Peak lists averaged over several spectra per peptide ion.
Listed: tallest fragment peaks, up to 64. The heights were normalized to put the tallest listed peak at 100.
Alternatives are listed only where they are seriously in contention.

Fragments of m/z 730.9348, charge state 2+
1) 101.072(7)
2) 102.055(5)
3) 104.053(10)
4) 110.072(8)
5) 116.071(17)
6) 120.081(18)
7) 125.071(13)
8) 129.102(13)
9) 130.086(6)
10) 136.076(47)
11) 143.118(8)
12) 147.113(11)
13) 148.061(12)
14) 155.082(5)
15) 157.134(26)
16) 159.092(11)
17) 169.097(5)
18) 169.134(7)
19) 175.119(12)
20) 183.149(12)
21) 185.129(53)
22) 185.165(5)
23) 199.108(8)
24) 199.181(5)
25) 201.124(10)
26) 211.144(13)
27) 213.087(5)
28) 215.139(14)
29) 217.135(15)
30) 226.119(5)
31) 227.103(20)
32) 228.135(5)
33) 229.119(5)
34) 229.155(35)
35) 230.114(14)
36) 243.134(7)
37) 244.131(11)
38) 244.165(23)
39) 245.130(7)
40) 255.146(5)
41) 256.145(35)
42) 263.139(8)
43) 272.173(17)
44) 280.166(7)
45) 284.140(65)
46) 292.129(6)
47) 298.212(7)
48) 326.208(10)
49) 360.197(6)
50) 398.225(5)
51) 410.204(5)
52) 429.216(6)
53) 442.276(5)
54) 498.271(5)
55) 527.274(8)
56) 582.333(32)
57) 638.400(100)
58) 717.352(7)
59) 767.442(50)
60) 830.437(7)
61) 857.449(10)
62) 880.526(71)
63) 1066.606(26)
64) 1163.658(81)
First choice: ALLPWLEPVAVPR
Reliability: 99%
Modifications: none
Explained peaks: y1 175.119; y2 272.173; y4 442.276; y6 638.400; y7 767.442; y8 880.526; y9 1066.606; y10 1163.658; y10^2+ 582.333; b2 185.129; b3 298.212; y2-NH3 255.146; a2 157.134; internal-LP-CO 183.149; internal-EP-CO 199.108; internal-LP 211.144; internal-LE-CO 215.139; internal-EP 227.103; internal-LE 243.134; internal-PW-CO 256.145; internal-PW 284.140; internal-WLE 429.216; E immonium 102.055; W immonium 159.092

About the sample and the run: The sample was obtained from Escherichia coli. Precursor fragmentation: HCD.